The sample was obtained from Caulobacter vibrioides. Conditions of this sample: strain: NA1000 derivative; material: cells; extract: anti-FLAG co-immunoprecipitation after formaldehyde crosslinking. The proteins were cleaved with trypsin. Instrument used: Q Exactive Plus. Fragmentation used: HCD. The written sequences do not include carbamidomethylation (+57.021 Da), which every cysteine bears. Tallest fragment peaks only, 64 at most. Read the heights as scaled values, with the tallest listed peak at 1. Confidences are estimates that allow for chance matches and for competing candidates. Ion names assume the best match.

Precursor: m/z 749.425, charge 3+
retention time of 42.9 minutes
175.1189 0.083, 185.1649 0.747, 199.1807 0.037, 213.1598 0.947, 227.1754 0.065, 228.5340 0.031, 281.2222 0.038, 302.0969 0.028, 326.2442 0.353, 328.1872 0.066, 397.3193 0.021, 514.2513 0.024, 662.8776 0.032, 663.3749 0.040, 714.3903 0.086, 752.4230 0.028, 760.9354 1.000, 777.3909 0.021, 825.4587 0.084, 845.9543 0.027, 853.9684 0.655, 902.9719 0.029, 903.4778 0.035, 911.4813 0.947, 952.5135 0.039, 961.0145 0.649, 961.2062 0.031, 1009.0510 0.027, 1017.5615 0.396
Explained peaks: 175.1189 [y1 +R], 714.3903 [y7], 662.8776 [y13^2+], 760.9354 [y15^2+ +PV], 825.4587 [y16^2+ +E], 853.9684 [y17^2+ +G], 911.4813 [y18^2+ +D], 961.0145 [y19^2+ +V], 1017.5615 [y20^2+ +L], 213.1598 [b2 +VL], 326.2442 [b3 +L], 752.4230 [y15-17^2+], 902.9719 [y18-17^2+], 1009.0510 [y20-17^2+], 185.1649 [a2], 199.1807 [internal LL-28], 227.1754 [internal LL], 302.0969 [internal DGE], 328.1872 [internal LVD], 663.3749 [y13^2+ iso1], 903.4778 [y18-17^2+ iso1]
Potential peptides:
1. VLLVDGEPVGAINRVPASGQVR | very likely, 90%
Modified residues: none; Calculated monoisotopic mass: 2245.2543 Da; Explained intensity: 96%; Backbone bonds with an ion: 9 of 21; Organism: Caulobacter vibrioides; Neutral mass: 2245.253 Da; Order taken from the database: V1-L2, P8-V9, G10-V15, P16-V21